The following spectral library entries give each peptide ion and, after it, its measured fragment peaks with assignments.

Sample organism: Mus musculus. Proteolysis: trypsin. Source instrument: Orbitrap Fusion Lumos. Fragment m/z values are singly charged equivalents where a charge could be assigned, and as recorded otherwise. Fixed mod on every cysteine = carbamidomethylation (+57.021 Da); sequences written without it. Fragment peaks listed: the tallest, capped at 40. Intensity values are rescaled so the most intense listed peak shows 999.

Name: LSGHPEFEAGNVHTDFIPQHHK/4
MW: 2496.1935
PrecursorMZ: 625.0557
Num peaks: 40
110.071 43 immonium H
120.081 48 immonium F
282.119 60 internal-SGH
284.171 41 y2
314.669 31
367.208 65 a4
395.203 98 b4
421.231 32 y3
628.330 41
646.341 793 y5
649.296 29
664.312 89
768.369 33 b7
869.413 28 a8
897.410 109 b8
1122.571 52 y9
1139.515 29 b11
1238.577 30 b12
1259.627 131 y10
1375.639 32 b13
1529.760 118 y13
1591.713 329 b15
1600.796 279 y14
1710.787 239 a16
1720.768 105 b16-H2O
1729.843 64 y15
1738.780 877 b16
1823.872 46 a17
1851.865 220 b17
1876.903 115 y16
2084.985 43 y18-H2O
2103.000 587 y18
2240.062 74 y19
2297.090 139 y20
2366.099 250 y21-H2O
2383.113 29
2384.114 891 y21
2394.097 48
2479.184 265
2497.199 999 prec
Certainty: 99%